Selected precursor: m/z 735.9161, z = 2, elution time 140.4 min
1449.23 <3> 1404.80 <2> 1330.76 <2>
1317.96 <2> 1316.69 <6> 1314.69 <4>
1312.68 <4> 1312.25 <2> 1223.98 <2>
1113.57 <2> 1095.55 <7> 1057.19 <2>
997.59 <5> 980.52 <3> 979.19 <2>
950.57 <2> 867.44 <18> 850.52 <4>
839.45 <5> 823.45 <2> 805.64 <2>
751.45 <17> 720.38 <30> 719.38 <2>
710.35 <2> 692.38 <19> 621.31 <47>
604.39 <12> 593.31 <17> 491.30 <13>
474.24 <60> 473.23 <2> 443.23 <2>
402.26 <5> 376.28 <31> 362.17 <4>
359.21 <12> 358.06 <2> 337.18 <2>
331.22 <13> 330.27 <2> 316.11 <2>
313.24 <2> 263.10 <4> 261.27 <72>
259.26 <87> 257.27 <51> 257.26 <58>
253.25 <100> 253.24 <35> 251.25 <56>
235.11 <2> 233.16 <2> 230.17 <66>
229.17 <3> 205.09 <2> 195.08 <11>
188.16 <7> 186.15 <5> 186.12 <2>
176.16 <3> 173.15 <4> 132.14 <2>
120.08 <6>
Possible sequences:
* [TMT6plex]-EDFVFIDK[TMT6plex]: very high
Modified residues: a TMT 6/10/11-plex tag on the N-terminus and a TMT 6/10/11-plex tag on K8; Elemental formula: C64[13C]8H109N11[15N]2O19; Monoisotopic mass: 1469.8172 Da; Explained intensity: 41%; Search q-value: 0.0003; Protein match: Heterogeneous nuclear ribonucleoprotein U-like protein 1 (MGAL_10B089237, A0A8B6GMB0); Taxon: Mytilus galloprovincialis; Order not fixed by the main ion series: none
Fragment ions: 120.08 (immonium F), 230.17 (whole tag), 331.22 (a1), 359.21 (b1), 362.17 (int(DFV)), 376.28 (y1), 474.24 (b2), 491.30 (y2), 593.31 (a3), 604.39 (y3), 621.31 (b3), 692.38 (a4), 720.38 (b4), 751.45 (y4), 839.45 (a5), 850.52 (y5), 867.44 (b5), 980.52 (b6), 997.59 (y6), 1095.55 (b7)

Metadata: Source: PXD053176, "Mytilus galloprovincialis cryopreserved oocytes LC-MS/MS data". This sample is of Mytilus galloprovincialis origin. Sample details: material: oocytes; multiplexed conditions: seawater control, DMSO 1.5 M, ethylene glycol 1.5 M, each cryoprotectant with flash freezing or monitored slow freezing; fraction: 4. Protein digestion was performed with trypsin. Measurements were performed with LTQ Orbitrap Elite as the instrument.